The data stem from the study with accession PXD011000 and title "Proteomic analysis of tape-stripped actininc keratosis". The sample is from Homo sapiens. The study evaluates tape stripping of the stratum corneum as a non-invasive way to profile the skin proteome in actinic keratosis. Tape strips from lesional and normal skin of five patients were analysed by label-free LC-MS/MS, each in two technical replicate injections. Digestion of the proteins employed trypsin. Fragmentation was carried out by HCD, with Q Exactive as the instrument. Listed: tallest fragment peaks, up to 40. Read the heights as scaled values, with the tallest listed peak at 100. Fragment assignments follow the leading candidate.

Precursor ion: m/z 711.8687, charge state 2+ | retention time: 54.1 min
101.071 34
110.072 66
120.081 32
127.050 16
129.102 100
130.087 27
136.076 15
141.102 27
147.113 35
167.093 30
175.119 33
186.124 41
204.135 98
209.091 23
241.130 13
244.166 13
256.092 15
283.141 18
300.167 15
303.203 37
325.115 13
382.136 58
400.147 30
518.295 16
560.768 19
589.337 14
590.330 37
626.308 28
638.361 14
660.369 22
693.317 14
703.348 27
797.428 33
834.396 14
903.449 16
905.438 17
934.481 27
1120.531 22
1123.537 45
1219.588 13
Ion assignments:
101.071: immonium Q
110.072: immonium H
120.081: immonium F
129.102: y1-H2O
130.087: y1-NH3
147.113: y1
186.124: y2-H2O
204.135: y2
303.203: y3
518.295: y5
560.768: b11++
589.337: y6
626.308: b6
660.369: y7
703.348: p-NH3++
797.428: y8
834.396: b8
905.438: b9
934.481: y9
1120.531: b11
1219.588: b12
Peptide candidates:
1. FGQGVHHAASQVGK, probability 99%
Elemental formula: C62H95N21O18; Backbone bonds with an ion: 8 of 13; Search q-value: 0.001; Protein match: Suprabasin (SBSN, Q6UWP8); Organism: Homo sapiens; Neutral mass: 1421.723 Da; Order not shown by the fragments: F1-V5, S10-Q11